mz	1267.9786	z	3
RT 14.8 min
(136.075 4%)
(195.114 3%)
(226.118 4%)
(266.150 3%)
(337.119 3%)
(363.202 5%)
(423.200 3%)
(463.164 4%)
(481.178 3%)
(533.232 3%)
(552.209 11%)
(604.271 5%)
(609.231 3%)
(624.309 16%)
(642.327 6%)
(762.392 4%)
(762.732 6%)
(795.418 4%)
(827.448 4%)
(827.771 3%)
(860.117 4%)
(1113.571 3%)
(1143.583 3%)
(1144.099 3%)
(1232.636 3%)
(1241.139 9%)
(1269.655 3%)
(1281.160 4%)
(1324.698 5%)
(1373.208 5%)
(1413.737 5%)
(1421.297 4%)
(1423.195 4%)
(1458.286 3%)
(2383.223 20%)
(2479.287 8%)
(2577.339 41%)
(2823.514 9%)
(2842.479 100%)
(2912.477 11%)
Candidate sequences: {"[Acetyl]-MYSGAGPALAPPAPPPPPIQGYAFKPPPRPDFGTSGR": "60%"}
Measured neutral mass: 3800.914 Da
Explained peaks: 624.309 = y6, 642.327 = y12^2+, 2479.287 = y23, 2912.477 = y28, 337.119 = b2, 481.178 = b4, 552.209 = b5, 609.231 = b6, 463.164 = b4-H2O, 226.118 = int AGP, 266.150 = int APP, 363.202 = int PPAP, 136.075 = immonium Y

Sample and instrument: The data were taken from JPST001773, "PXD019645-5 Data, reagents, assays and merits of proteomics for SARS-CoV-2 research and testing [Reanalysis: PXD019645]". Proteins were cut into peptides with trypsin. Note that the instrument was Orbitrap Fusion Lumos.